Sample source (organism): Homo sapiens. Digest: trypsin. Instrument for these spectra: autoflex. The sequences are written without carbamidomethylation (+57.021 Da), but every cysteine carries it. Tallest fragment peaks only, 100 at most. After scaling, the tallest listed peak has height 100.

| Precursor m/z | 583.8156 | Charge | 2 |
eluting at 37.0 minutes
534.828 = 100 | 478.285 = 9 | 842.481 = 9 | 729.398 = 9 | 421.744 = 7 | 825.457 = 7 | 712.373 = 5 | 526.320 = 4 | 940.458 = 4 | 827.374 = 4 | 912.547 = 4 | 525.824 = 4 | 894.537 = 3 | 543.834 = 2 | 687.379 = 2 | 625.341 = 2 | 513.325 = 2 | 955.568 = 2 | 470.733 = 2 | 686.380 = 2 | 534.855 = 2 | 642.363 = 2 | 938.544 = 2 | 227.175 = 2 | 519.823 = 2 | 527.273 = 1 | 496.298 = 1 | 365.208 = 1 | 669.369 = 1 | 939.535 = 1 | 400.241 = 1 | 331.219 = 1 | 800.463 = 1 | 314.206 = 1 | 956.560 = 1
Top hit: ILLSELS[+79.9663]RR
Conf.: secure
Other contenders: none close
PTMs: phosphorylation on S7
Formula: C47H88N15O17P
Calculated mass: 1165.6220 Da
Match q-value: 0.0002
Protein's organism: Homo sapiens
Termini: one end was not made by the enzyme
Assignments: b2 (227.175) | LLS internal (314.206) | y2 (331.219) | y3-H3PO4 (400.241) | y7-H3PO4++ (421.744) | y7++ (470.733) | y8-H3PO4++ (478.285) | y4-H3PO4 (513.325) | y8++ (527.273) | prec-H3PO4++ (534.828) | y5-H3PO4 (642.363) | y6-H3PO4 (729.398) | y6 (827.374) | y7-H3PO4 (842.481) | b8-H3PO4 (894.537) | y7 (940.458) | y8-H3PO4 (955.568)